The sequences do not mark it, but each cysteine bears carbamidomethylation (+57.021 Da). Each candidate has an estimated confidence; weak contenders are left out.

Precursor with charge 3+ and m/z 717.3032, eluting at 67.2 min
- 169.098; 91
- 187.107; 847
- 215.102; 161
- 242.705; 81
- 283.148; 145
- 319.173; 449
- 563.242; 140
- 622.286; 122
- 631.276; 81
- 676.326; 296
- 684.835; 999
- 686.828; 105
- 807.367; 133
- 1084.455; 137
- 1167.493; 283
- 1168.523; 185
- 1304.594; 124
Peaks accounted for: 187.107 = a2, 215.102 = b2, 319.173 = y3, 563.242 = y5, 676.326 = y6, 807.367 = y7
Rank 1: DVEGAFYHM(+15.99)NYMLEDGSR [90%]
Mods: oxidation on M9
Precursor mass error: -0.1 ppm
Explained intensity: 46%
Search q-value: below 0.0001
Species: Streptococcus pneumoniae

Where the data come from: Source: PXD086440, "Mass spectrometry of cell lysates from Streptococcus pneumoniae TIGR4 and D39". Species in the dataset: Streptococcus pneumoniae TIGR4 and Streptococcus pneumoniae D39. The sample: strain: TIGR4; genotype: wild type; material: cell lysate; extract: size-exclusion fractions 4-5, >10 kDa, SDS-PAGE band. Protein cleavage by trypsin. Instrument | Q Exactive HF.